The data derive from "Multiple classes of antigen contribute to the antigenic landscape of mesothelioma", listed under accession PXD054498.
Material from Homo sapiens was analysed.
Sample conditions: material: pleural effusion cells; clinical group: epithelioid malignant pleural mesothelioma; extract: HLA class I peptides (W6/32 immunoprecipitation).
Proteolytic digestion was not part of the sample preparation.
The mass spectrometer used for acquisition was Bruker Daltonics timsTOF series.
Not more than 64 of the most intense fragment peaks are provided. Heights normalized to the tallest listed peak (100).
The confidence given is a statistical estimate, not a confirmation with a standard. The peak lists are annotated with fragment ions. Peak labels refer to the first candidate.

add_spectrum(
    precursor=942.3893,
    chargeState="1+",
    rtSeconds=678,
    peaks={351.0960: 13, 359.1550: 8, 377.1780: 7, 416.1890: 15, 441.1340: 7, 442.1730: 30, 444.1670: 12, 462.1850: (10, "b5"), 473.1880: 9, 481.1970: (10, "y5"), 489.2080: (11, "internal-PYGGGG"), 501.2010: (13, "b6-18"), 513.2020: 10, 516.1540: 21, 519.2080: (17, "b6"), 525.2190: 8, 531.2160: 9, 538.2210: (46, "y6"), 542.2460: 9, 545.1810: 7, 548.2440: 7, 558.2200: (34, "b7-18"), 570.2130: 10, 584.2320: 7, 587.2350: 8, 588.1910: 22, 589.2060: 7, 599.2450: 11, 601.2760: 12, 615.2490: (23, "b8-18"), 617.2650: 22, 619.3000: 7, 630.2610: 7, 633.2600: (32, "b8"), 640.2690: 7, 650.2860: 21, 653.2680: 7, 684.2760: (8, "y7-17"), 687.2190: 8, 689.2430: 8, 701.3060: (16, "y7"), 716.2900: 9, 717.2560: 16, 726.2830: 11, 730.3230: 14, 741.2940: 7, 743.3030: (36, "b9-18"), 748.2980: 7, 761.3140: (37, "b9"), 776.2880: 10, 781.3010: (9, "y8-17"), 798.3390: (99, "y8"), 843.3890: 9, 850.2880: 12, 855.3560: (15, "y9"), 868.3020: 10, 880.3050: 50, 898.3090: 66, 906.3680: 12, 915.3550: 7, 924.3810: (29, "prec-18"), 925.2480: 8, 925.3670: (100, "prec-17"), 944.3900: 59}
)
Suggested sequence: SGPYGGGGQY, very high
Modifications: none
Chemical formula: C41H55N11O15
Monoisotopic mass: 941.3879 Da
Matched intensity: 46%
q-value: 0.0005
Residues whose order the peaks leave open: none